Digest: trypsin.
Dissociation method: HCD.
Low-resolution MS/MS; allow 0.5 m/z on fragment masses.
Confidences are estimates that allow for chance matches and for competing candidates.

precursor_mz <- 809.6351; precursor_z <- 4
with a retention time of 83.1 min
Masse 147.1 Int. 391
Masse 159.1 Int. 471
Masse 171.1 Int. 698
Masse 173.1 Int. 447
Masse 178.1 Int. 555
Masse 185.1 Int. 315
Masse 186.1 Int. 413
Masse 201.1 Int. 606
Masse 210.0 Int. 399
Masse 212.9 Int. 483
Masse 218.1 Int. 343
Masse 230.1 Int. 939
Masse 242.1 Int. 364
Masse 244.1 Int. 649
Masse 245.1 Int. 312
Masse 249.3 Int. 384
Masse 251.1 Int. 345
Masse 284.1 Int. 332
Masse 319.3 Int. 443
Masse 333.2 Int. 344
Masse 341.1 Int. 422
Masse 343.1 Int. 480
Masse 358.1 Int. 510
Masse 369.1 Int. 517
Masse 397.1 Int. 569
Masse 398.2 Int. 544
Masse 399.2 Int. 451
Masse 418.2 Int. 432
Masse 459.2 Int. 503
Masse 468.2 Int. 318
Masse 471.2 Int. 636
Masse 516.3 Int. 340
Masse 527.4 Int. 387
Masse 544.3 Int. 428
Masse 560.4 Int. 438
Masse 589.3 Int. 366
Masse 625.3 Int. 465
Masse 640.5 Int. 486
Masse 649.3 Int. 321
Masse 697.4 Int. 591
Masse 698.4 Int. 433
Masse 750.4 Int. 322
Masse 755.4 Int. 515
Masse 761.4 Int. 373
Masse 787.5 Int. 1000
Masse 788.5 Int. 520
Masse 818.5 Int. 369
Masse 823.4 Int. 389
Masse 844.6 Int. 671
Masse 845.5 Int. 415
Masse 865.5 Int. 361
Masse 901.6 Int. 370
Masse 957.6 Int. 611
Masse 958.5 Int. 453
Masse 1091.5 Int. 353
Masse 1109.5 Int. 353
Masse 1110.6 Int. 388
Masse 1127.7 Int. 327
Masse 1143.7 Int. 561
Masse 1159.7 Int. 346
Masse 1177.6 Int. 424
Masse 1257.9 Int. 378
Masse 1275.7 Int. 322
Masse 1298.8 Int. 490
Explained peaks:
147.1	y1
186.1	b1
218.1	y2
319.3	y3
527.4	b4
697.4	b6
755.4	y14 2+
761.4	y7
818.5	y8
957.6	b8
958.5	b8 iso1
1275.7	y12
Match: [Carbamidomethyl]-KDPEGLFLQDNIVAEFSVDENGHM[Oxidation]SATAK (prob. 65%); else none of these (prob. 35%)